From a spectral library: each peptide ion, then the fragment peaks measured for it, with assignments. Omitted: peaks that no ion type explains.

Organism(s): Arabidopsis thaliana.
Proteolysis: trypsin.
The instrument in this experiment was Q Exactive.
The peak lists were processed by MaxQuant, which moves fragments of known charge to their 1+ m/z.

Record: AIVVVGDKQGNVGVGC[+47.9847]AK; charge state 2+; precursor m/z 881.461
129.102; 32 [y1-H2O]
130.086; 36 [y1-NH3]
147.112; 70 [y1]
157.133; 33 [a2]
185.128; 35 [b2]
218.149; 92 [y2]
284.197; 100 [b3]
369.144; 28 [y3]
383.265; 29 [b4]
426.166; 35 [y4]
482.335; 12 [b5]
582.256; 30 [y6]
681.328; 27 [y7]
1180.664; 12 [b12]
1280.590; 27 [y13]
1379.667; 23 [y14]
Match confidence: good

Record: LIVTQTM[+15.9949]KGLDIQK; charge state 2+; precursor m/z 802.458
129.102; 23 [y1-H2O]
147.112; 28 [y1]
199.180; 100 [a2]
201.123; 7 [internal-VT]
227.175; 92 [b2]
258.145; 23 [y2-NH3]
275.171; 17 [y2]
326.244; 17 [b3]
388.257; 23 [y3]
503.282; 7 [y4]
639.840; 33 [y11^2]
673.389; 18 [y6]
948.518; 9 [y8]
985.567; 14 [y9-CH4SO]
1037.630; 10 [b10-CH4SO]
1049.568; 14 [y9]
1214.672; 9 [y11-CH4SO]
1278.677; 47 [y11]
1313.751; 14 [y12-CH4SO]
1377.738; 28 [y12]
Match confidence: firm

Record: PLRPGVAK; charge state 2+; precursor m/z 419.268
70.066; 31 [imm. P]
72.081; 100 [imm. V]
84.081; 24 [imm. K-NH3]
86.097; 46 [imm. L/I]
101.107; 2 [imm. K]
129.102; 27 [y1-H2O]
130.086; 18 [y1-NH3]
147.112; 26 [y1]
183.149; 5 [a2]
200.139; 3 [y2-H2O]
201.123; 5 [y2-NH3]
211.143; 2 [b2]
218.150; 13 [y2]
270.191; 4 [internal-LR]
346.217; 3 [b7^2]
367.244; 7 [b3]
410.754; 2 [precursor-NH3^2]
471.291; 4 [y5]
521.317; 2 [b5]
592.390; 6 [a6]
620.384; 10 [b6]
663.425; 5 [a7]
691.423; 5 [b7]
740.478; 2 [y7]
837.530; 63 [precursor]
Match confidence: firm

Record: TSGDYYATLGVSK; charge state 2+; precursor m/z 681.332
129.102; 100 [y1-H2O]
130.086; 20 [y1-NH3]
136.075; 52 [imm. Y]
147.112; 39 [y1]
161.092; 46 [a2]
171.076; 12 [b2-H2O]
189.087; 31 [b2]
228.098; 9 [b3-H2O]
234.145; 15 [y2]
260.088; 12 [internal-SGD]
333.212; 5 [y3]
343.124; 7 [b4-H2O]
361.136; 21 [b4]
390.233; 27 [y4]
503.317; 17 [y5]
506.190; 7 [b5-H2O]
604.365; 28 [y6]
675.403; 55 [y7]
820.447; 4 [y8-H2O]
838.464; 63 [y8]
1001.530; 23 [y9]
1173.568; 48 [y11]
1260.605; 5 [y12]
Match confidence: firm